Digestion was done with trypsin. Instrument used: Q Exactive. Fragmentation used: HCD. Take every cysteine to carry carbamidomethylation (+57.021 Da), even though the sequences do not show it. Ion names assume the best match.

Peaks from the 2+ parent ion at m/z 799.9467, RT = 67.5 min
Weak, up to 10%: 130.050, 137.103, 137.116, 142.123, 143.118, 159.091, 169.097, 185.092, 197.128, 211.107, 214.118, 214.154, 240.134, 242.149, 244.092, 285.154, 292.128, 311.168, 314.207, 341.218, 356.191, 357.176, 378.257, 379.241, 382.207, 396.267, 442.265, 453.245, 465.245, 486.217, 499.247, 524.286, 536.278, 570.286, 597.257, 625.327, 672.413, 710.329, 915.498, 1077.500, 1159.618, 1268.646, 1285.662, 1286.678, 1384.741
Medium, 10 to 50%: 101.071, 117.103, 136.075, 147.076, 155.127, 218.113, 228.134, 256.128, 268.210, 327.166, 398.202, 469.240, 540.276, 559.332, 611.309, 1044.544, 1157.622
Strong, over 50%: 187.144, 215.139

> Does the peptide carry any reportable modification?
Yes, specifically a heavy SILAC label on K13.

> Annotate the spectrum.
155.13 -> y1 +K(+8.01), 268.21 -> y2 +I, 396.27 -> y3 +Q, 559.33 -> y4 +Y, 672.41 -> y5 +I, 915.50 -> y7 +NE, 1044.54 -> y8 +E, 1157.62 -> y9 +L, 1384.74 -> y11 +VQ, 215.14 -> b2 +TI, 314.21 -> b3 +V, 442.27 -> b4 +Q, 137.12 -> y1-H2O, 378.26 -> y3-H2O, 379.24 -> y3-NH3, 1268.65 -> y10-NH3, 197.13 -> b2-H2O, 187.14 -> a2, 214.15 -> internal QL-CO, 228.13 -> internal VQ, 242.15 -> internal QL, 244.09 -> internal EN, 292.13 -> internal YQ, 341.22 -> internal IVQ, 357.18 -> internal LEN, 486.22 -> internal LENE, 101.07 -> Imm-Q, 136.08 -> Imm-Y

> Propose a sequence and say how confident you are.
TIVQLENEIYQIK(+8.01), 99%

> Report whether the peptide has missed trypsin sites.
Zero missed sites.

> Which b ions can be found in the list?
b2, b3 and b4.

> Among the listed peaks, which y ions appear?
y1, y2, y3, y4, y5, y7, y8, y9 and y11.